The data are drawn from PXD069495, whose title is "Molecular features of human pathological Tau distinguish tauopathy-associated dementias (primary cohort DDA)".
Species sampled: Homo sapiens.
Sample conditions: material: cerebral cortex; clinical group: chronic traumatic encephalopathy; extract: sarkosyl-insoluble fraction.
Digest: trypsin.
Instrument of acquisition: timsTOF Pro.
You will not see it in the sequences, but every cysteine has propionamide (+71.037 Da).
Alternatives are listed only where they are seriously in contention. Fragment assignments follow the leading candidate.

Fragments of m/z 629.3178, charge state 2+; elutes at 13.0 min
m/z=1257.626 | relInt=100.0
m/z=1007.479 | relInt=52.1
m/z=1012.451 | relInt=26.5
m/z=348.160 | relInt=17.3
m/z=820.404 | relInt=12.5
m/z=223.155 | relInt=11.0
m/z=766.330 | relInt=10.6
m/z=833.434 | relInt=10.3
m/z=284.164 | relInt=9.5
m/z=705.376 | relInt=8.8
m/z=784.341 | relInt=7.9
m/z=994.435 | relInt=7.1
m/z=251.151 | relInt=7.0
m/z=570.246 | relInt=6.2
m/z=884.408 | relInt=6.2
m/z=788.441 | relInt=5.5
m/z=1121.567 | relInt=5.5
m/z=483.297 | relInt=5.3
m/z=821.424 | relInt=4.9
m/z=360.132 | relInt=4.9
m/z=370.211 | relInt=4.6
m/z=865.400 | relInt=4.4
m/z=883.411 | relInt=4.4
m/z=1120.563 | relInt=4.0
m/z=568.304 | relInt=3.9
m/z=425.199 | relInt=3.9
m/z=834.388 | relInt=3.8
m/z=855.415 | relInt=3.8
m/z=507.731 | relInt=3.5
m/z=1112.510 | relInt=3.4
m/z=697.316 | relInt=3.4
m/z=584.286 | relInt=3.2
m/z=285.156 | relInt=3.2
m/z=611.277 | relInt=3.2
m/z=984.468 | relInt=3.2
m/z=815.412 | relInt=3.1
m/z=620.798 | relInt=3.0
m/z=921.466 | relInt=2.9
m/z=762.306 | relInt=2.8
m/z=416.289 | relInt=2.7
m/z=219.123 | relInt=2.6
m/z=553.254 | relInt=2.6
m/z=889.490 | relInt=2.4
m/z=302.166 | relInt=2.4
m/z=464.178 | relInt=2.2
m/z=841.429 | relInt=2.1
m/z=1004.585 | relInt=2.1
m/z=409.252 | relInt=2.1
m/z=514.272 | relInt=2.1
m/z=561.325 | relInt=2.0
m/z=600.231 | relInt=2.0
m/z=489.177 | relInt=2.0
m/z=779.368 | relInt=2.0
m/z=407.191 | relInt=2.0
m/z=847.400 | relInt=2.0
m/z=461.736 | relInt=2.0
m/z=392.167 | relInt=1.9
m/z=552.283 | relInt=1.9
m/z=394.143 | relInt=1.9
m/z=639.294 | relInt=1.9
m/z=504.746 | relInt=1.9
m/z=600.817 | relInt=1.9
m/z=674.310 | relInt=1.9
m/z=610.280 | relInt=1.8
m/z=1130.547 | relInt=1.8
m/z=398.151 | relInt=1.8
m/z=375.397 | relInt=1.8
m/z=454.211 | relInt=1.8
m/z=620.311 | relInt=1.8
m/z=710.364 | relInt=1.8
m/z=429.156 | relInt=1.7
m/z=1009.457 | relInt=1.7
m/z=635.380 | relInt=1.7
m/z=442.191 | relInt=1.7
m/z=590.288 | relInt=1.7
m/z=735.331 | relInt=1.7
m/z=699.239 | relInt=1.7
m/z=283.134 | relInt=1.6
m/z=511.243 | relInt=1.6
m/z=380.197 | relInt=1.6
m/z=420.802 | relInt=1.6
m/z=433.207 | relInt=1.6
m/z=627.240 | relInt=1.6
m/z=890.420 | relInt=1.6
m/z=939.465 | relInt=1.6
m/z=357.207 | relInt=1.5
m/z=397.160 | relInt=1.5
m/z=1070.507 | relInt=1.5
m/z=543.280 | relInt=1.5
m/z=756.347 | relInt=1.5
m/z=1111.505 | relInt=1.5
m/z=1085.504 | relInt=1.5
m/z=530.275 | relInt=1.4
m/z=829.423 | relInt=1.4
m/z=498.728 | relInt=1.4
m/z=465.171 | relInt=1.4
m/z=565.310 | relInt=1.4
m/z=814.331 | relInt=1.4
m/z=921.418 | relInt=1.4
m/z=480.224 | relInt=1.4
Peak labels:
m/z 561.325: y5
m/z 705.376: y7
m/z 833.434: y8
m/z 1007.479: y9
m/z 1120.563: y10
m/z 251.151: b2
m/z 425.199: b3
m/z 553.254: b4
m/z 610.280: b5
m/z 697.316: b6
m/z 784.341: b7
m/z 883.411: b8
m/z 1012.451: b9
m/z 1111.505: b10
m/z 357.207: y3-H2O
m/z 815.412: y8-H2O
m/z 552.283: y10-NH3^2
m/z 407.191: b3-H2O
m/z 766.330: b7-H2O
m/z 865.400: b8-H2O
m/z 433.207: b8-H2O^2
m/z 994.435: b9-H2O
m/z 223.155: a2
m/z 756.347: a7
m/z 855.415: a8
m/z 620.311: precursor-H2O^2
m/z 620.798: precursor-NH3^2
m/z 1257.626: precursor
m/z 360.132: int(CQG)
m/z 1121.567: y10 iso1
Sequences that fit: {"HLCQGSSVEVK": "confident"}
Mass error: +2.2 ppm; Backbone bonds with an ion: 10 of 10; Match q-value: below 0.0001; Protein match: Cullin-9 (CUL9, Q8IWT3); Protein positions: 1155-1165